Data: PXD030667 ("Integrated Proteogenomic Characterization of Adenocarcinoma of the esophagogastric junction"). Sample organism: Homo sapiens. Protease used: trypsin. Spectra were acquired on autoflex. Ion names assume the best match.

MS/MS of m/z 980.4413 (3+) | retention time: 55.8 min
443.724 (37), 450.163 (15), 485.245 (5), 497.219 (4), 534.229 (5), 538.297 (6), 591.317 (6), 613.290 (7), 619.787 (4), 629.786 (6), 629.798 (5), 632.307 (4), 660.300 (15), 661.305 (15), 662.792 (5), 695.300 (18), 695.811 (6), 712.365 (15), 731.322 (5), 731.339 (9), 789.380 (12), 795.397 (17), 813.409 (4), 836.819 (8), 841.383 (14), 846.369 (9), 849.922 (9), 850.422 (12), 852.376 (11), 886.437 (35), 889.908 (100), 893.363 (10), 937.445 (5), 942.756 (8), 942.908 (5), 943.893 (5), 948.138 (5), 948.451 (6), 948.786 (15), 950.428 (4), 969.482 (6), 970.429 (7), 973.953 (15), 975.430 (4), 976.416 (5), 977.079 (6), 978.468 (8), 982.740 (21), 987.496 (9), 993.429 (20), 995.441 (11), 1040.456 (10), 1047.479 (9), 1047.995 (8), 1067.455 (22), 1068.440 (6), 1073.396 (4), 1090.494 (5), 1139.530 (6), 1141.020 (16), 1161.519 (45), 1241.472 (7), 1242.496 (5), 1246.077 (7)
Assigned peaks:
y7: 789.380
y8: 886.437
y8++: 443.724
y9: 1067.455
y9++: 534.229
y12++: 662.792
y15++: 841.383
y16++: 889.908
y18++: 973.953
y19++: 1047.479
b4: 450.163
b6: 660.300
b7: 731.339
b8: 846.369
b9: 993.429
b10: 1090.494
b11: 1161.519
y9-H3PO4: 969.482
y9-H3PO4++: 485.245
b9-H2O: 975.430
b9-NH3: 976.416
a6: 632.307
Suggested sequence: NM[Oxidation]TSPIADFPAPPPYSAVT[Phospho]PPPDAFSR, 85%; else something else, 15%
Molecular formula: C130H192N31O43PS | Theoretical neutral mass: 2938.3249 Da | Error: -7.7 ppm | Share of listed intensity explained: 53% | Bonds covered: 12 of 26 | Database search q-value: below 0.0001 | Protein's organism: Homo sapiens | Measured neutral mass: 2938.302 Da | Order not shown by the fragments: N1-S4, P5-I6, P13-Y15, S16-V18, P21-R27